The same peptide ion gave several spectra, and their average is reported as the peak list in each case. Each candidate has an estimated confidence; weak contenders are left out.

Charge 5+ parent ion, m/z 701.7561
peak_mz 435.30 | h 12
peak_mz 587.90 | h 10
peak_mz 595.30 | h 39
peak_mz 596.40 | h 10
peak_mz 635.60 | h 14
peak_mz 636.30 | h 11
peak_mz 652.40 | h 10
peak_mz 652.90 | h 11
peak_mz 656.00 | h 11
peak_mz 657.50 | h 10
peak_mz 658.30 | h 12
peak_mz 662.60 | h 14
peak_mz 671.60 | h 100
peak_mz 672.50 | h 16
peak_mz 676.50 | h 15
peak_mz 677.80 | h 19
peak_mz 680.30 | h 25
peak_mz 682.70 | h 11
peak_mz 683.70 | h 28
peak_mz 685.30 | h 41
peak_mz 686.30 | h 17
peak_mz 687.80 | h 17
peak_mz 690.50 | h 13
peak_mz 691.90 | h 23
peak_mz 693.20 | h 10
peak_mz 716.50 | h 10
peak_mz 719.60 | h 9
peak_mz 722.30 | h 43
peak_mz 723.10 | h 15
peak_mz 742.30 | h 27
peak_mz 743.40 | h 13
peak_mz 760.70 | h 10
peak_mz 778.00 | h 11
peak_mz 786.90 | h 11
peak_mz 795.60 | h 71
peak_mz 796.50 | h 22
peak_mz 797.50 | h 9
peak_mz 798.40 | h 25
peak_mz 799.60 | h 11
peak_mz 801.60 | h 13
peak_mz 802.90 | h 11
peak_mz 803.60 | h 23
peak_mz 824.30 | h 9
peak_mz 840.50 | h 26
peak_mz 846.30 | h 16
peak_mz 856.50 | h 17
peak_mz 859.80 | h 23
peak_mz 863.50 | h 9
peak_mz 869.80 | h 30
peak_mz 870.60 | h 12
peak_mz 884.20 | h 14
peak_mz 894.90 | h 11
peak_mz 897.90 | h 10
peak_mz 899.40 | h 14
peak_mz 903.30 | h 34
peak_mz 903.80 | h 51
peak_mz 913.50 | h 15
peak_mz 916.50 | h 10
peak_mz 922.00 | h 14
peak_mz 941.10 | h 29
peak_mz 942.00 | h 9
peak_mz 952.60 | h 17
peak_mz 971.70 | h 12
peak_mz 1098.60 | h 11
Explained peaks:
ion	m/z
y3 +LFR	435.30
y4 +C(cam)	595.30
y5 +F	742.30
y6 +N	856.50
y7 +G	913.50
y13++	795.60
y15++ +WK	952.60
y17+++ +LF	722.30
y22+++	903.30
b7	685.30
b8 +L	798.40
b9 +T	899.40
b11 +AQ	1098.60
b13++ +KD	671.60
b15++ +LF	801.60
y4 M+1	596.40
b7 M+1	686.30
y5 M+1	743.40
b8 M+1	799.60
Potential peptides:
#1 AARVSTVLTAQKDLFWKGDKDC(cam)TGNFC(cam)LFR [99%]
Modified residues: carbamidomethylation on C22 and carbamidomethylation on C27
Chemical formula: C155H242N44O45S2
Calculated monoisotopic mass: 3503.7442 Da
Organism: Rattus norvegicus
Stretches of unproven order: A1-V7, A10-Q11, K12-D13, L14-F15, W16-K17, G18-T23, L28-R30

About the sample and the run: The sample material stems from Rattus norvegicus. Fragmentation | CID. The fragment scans are low resolution (about ±0.5 m/z).